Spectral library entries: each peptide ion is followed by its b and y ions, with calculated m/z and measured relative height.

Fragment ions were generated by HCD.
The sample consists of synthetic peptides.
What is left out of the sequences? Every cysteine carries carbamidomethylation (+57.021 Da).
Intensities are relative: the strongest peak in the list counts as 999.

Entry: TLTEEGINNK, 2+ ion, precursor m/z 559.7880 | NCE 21
215.139, 470 b2
261.156, 30 y2
316.187, 80 b3
375.199, 90 y3
445.229, 30 b4
452.722, 250 y8++
488.283, 30 y4
509.264, 40 y9++
545.304, 150 y5
574.272, 50 b5
674.347, 150 y6
744.377, 30 b7
803.389, 160 y7
904.437, 999 y8

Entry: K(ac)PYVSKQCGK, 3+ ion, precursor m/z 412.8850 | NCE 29
147.113, 70 y1
204.134, 70 y2
268.166, 100 b2
310.663, 30 y5++
354.179, 110 y6++
364.165, 210 y3
403.713, 130 y7++
431.229, 240 b3
485.245, 320 y8++
492.223, 200 y4
530.297, 100 b4
533.771, 999 y9++
617.329, 40 b5
620.318, 120 y5
707.350, 569 y6
806.419, 480 y7
969.482, 230 y8

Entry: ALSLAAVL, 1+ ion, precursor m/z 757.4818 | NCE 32
185.128, 302 b2
231.170, 158 y2
272.160, 999 b3
373.245, 26 y4
385.245, 329 b4
456.282, 683 b5
527.319, 828 b6
626.387, 184 b7

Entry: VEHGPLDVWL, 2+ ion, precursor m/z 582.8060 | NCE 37
132.102, 170 y1
229.118, 10 b2
318.181, 160 y2
366.177, 300 b3
374.685, 30 b7++
423.199, 250 b4
520.251, 380 b5
633.336, 100 b6
748.362, 999 b7
847.431, 420 b8
1033.510, 20 b9

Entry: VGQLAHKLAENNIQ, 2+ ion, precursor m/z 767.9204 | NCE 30
147.076, 749 y1
157.097, 60 b2
260.160, 410 y2
285.156, 539 b3
374.203, 80 y3
398.240, 130 b4
424.261, 60 b8++
469.277, 90 b5
524.301, 70 b10++
581.322, 260 b11++
606.336, 260 b6
638.344, 999 b12++
694.886, 490 b13++
734.431, 200 b7
847.515, 240 b8
918.552, 230 b9
929.505, 90 y8
1047.595, 170 b10
1066.564, 130 y9
1137.601, 80 y10
1161.637, 120 b11
1275.680, 180 b12

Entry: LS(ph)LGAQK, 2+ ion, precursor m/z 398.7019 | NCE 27
147.113, 180 y1
275.171, 240 y2
281.090, 160 b2
346.208, 170 y3
403.230, 999 y4
516.314, 450 y5
683.312, 310 y6

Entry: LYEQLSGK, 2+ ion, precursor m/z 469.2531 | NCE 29
147.113, 40 y1
204.134, 80 y2
277.155, 160 b2
291.166, 270 y3
404.250, 170 y4
406.197, 20 b3
412.711, 40 y7++
532.309, 160 y5
534.256, 20 b4
661.352, 999 y6
824.415, 619 y7

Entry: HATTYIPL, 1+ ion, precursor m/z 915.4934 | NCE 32
209.103, 999 b2
229.155, 180 y2
310.151, 260 b3
411.199, 230 b4
574.262, 979 b5
687.346, 719 b6

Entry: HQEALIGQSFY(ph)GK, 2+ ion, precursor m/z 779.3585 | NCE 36
147.113, 539 y1
204.134, 380 y2
266.125, 699 b2
395.167, 180 b3
447.164, 999 y3
466.204, 440 b4
579.289, 470 b5
594.232, 270 y4
681.264, 879 y5
692.373, 320 b6
866.344, 689 y7
877.453, 70 b8
964.485, 70 b9
979.428, 320 y8
1092.513, 80 y9
1111.553, 60 b10
1163.550, 80 y10

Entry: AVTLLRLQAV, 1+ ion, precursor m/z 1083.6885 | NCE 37
171.113, 250 b2
272.160, 999 b3
385.245, 420 b4
498.329, 150 b5
586.367, 90 y5
654.430, 420 b6
895.572, 130 b8
913.583, 100 y8
966.609, 80 b9

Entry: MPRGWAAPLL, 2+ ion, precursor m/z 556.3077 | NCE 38
132.102, 80 y1
229.101, 20 b2
245.186, 100 y2
342.239, 180 y3
350.173, 10 b6++
385.202, 50 b3
385.692, 20 b7++
413.276, 10 y4
434.218, 60 b8++
442.223, 20 b4
628.302, 50 b5
699.340, 300 b6
770.377, 999 b7
867.429, 20 b8
980.513, 90 b9

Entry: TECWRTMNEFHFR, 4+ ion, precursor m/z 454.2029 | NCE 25
175.119, 50 y1
230.127, 60 y3++
231.098, 140 b2
303.661, 120 y4++
322.187, 90 y2
368.182, 10 y5++
391.128, 10 b3
413.201, 70 y9+++
425.204, 40 y6++
459.246, 190 y3
475.228, 170 y10+++
528.571, 999 y11+++
541.248, 20 y8++
571.586, 320 y12+++
606.315, 110 y4
619.298, 50 y9++
712.338, 100 y10++
735.357, 40 y5
792.353, 20 y11++
849.400, 30 y6

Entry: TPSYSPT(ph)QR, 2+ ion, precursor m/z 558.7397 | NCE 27
175.119, 240 y1
199.108, 789 b2
286.140, 290 b3
303.178, 410 y2
449.203, 260 b4
508.216, 999 y8++
536.235, 340 b5
581.244, 310 y4
668.276, 659 y5
831.340, 290 y6
918.372, 889 y7

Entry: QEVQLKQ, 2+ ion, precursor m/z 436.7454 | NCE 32
147.076, 999 y1
258.108, 256 b2
275.171, 859 y2
357.177, 395 b3
363.711, 70 b6++
388.255, 441 y3
516.314, 349 y4
615.382, 279 y5
726.414, 116 b6
744.425, 46 y6